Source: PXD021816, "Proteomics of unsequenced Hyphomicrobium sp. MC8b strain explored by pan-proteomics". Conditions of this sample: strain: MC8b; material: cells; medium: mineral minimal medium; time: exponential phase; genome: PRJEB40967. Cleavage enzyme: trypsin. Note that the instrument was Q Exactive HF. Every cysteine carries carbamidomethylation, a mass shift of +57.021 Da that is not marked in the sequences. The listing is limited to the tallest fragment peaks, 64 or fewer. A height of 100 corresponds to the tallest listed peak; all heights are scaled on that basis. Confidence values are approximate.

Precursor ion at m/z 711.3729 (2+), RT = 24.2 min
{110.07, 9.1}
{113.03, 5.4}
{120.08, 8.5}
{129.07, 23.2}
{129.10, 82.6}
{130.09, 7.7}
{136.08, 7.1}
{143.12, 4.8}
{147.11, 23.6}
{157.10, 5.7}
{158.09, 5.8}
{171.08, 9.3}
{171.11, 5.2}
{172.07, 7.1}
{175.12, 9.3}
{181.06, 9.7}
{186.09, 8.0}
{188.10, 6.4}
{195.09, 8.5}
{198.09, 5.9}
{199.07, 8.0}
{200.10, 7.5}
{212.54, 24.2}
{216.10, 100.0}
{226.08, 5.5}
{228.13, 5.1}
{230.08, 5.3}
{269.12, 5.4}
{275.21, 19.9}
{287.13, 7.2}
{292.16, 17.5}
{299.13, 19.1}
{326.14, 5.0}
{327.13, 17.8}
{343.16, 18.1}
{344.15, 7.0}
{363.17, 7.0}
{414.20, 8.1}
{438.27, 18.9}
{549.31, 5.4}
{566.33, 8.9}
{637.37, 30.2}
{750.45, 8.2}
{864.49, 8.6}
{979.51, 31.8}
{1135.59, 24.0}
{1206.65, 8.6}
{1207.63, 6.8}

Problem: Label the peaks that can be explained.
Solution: b2 216.10, y1-H2O 129.10, y8 979.51, y5 637.37, y10 1135.59, y1 147.11, internal AG 129.07, y2 275.21, y3 438.27, internal DNI 343.16, b4-NH3 327.13, internal YK 292.16, y4 566.33, y7 864.49, y11 1206.65, y6 750.45, internal DNIA 414.20, internal NA 186.09, b2-NH3 199.07, y1-NH3 130.09, internal AQ 200.10, b3 287.13, immonium Y 136.08, b4 344.15, internal AQY 363.17, a2 188.10, b2-H2O 198.09, internal NA-CO 158.09, internal GV 157.10, y4-NH3 549.31, b3-H2O 269.12, internal DN 230.08, internal NI 228.13, b4-H2O 326.14

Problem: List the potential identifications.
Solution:
* TNAGVDNIAQYKK	0.99